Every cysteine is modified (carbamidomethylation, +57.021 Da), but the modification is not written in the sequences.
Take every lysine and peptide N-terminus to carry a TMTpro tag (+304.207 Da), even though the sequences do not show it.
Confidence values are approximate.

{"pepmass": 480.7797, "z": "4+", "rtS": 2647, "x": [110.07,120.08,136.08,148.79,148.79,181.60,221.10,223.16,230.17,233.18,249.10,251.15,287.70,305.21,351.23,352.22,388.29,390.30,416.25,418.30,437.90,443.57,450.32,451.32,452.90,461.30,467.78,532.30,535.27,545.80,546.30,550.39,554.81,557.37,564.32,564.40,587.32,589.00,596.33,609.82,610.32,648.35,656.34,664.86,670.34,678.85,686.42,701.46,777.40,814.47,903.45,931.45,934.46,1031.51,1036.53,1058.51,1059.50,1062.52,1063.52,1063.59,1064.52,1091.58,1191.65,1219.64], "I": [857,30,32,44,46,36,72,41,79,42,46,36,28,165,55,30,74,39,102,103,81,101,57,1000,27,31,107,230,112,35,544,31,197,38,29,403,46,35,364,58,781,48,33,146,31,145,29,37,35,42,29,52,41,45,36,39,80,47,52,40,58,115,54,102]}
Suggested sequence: LREQMEQHLK, 99%
Mods: only the fixed ones | Formula: C71[13C]14H144N20[15N]4O23S | Calculated mass: 1919.0908 Da | Matched intensity: 66% | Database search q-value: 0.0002 | Protein: Medium-chain acyl-CoA ligase ACSF2, mitochondrial (Acsf2, Q8VCW8) | Location: 605-614 | Order not shown by the fragments: M5-E6
Peak labels: 451.32 [y1], 564.40 [y2], 701.46 [y3], 351.23 [y3^2], 418.30 [b1], 287.70 [b2^2], 352.22 [b3^2], 416.25 [b4^2], 1091.58 [b6], 546.30 [b6^2], 1219.64 [b7], 610.32 [b7^2], 678.85 [b8^2], 452.90 [b8^3], 664.86 [y8-H2O^2], 557.37 [b2-NH3], 686.42 [b3-NH3], 814.47 [b4-NH3], 670.34 [b8-NH3^2], 390.30 [a1], 1063.59 [a6], 1191.65 [a7], 223.16 [int(HL-CO)], 251.15 [int(HL)], 110.07 [immonium H], 305.21 [whole tag]

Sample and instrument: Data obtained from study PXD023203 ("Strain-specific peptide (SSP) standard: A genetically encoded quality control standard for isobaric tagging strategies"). Sample species: Mus musculus. Experimental condition: material: liver; mixed channels: liver from 8 mouse strains (129S1/SvImJ, A/J, C57BL/6J, CAST/EiJ, NOD/ShiLtJ, NZO/HlLtJ, PWK/PhJ, WSB/EiJ). Proteolytic enzyme: trypsin. MS instrument: Orbitrap Eclipse | fragmentation: HCD.